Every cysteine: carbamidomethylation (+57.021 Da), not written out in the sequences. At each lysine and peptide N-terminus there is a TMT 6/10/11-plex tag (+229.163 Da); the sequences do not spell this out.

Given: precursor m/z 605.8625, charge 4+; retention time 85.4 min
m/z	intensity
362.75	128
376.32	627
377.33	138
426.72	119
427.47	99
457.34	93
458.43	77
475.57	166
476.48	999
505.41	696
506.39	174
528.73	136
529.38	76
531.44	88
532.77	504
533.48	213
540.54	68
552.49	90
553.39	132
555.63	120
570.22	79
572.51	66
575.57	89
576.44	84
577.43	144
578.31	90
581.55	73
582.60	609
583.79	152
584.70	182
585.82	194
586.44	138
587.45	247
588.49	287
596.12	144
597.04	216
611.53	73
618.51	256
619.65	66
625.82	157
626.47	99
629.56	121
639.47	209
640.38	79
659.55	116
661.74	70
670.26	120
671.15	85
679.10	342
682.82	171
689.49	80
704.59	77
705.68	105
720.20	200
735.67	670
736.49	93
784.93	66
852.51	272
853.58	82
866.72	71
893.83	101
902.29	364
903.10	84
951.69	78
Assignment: LNPGLQVIVSNPAAQALEK (confidence 99%)
PTMs: only the fixed ones; Elemental formula: C103[13C]8H188N26[15N]2O31; Calculated mass: 2419.4204 Da; Intensity explained: 51%; Backbone bonds with an ion: 11 of 18; Neutral mass: 2419.421 Da
Peak assignments:
b(7)++ 476.48
y(2) 505.41
y(12)++ 735.67
y(1) 376.32
b(9)++ 582.60
b(16)++ 902.29
y(11)++ 679.10
b(6) 852.51
y(3) 618.51
y(9)++ 585.82
y(2) isotope 506.39
y(1) isotope 377.33
y(10)++ 629.56
b(2) 457.34
b(6) isotope 853.58
y(4) 689.49
b(7) 951.69
b(4) 611.53
b(15)++ 866.72
y(3) isotope 619.65
y(13)++ 784.93

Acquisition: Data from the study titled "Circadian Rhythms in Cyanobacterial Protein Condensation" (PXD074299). The biological source of the sample is Synechococcus elongatus PCC 7942 = FACHB-805. The sample: strain: PCC 7942; time: dusk; extract: insoluble pellet fraction. Protease: trypsin. Instrument = Orbitrap Fusion Lumos; fragmentation = CID. Fragment m/z values are accurate only to about 0.5.